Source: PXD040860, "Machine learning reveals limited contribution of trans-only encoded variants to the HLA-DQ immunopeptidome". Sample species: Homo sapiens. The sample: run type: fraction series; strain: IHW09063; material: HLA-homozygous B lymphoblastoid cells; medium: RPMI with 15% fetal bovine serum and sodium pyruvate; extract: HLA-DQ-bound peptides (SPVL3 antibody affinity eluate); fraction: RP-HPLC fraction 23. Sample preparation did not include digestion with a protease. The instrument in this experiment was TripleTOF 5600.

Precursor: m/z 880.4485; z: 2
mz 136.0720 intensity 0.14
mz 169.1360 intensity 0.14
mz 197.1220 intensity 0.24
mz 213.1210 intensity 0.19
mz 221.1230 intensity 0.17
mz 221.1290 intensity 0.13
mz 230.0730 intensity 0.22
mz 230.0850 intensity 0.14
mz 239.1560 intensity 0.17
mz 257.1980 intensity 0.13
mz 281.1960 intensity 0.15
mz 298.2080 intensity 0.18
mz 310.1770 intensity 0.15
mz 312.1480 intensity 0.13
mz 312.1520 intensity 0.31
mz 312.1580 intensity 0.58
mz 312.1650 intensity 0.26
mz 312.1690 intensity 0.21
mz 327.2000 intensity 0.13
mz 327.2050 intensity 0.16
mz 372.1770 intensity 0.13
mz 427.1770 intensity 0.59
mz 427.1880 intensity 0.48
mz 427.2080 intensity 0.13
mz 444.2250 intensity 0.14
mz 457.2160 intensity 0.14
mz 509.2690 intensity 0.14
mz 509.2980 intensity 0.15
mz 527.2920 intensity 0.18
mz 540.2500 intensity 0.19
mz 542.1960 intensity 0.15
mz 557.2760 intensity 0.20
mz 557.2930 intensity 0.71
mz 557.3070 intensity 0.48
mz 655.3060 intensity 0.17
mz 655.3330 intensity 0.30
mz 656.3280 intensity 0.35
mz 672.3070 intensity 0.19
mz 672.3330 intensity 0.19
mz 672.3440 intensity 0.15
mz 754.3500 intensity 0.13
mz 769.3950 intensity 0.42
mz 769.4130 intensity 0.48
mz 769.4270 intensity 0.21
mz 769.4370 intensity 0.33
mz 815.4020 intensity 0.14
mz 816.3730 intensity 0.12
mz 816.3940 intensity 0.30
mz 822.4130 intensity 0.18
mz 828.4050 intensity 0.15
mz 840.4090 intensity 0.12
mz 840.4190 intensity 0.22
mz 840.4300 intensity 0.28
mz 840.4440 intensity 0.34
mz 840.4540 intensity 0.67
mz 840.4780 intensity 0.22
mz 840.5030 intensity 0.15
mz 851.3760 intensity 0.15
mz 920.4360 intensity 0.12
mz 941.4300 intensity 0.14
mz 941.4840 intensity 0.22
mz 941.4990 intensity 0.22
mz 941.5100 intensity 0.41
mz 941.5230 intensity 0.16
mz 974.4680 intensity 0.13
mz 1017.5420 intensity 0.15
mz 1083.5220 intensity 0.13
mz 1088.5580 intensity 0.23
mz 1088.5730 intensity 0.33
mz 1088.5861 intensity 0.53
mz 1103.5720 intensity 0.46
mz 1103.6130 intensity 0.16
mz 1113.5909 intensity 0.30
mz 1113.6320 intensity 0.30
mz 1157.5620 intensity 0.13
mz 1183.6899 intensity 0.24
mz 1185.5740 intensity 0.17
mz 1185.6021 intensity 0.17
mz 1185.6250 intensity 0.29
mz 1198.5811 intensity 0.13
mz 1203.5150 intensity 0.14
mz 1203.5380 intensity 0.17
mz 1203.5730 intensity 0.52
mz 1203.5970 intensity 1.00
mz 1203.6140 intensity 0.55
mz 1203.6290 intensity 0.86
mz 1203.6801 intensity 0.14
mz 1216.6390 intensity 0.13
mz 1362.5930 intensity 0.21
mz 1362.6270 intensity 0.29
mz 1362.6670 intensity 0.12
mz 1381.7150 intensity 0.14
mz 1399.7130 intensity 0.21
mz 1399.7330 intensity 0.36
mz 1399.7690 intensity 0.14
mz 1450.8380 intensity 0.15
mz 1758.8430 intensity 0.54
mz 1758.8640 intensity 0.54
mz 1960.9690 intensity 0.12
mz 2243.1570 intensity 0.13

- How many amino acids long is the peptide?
  16 residues in total.

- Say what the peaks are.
    557.29 y5
  672.31 y6 +D
  920.44 y8 +TF
  1362.63 y12
  527.29 b5
  656.33 b6 +E
  769.41 b7 +L
  840.44 b8 +A
  941.50 b9 +T
  1088.56 b10 +F
  1203.60 b11 +D
  1399.71 b13 +PV
  655.31 y6-NH3
  974.47 y9-NH3
  509.27 b5-H2O
  1185.57 b11-H2O
  1381.72 b13-H2O
  312.16 int(DPV)
  327.21 int(PTK)
  372.18 int(EEL)
  427.19 int(DPVD)

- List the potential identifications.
  APTKEELATFDPVDNI (very strong)

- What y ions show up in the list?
  y5, y6, y8 and y12.

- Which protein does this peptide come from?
  Apolipoprotein M (APOM, O95445), residues 54 to 69.

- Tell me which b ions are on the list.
  b5, b6, b7, b8, b9, b10, b11 and b13.

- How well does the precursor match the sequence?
  We calculate m/z 880.4411, so the error is +8.4 ppm.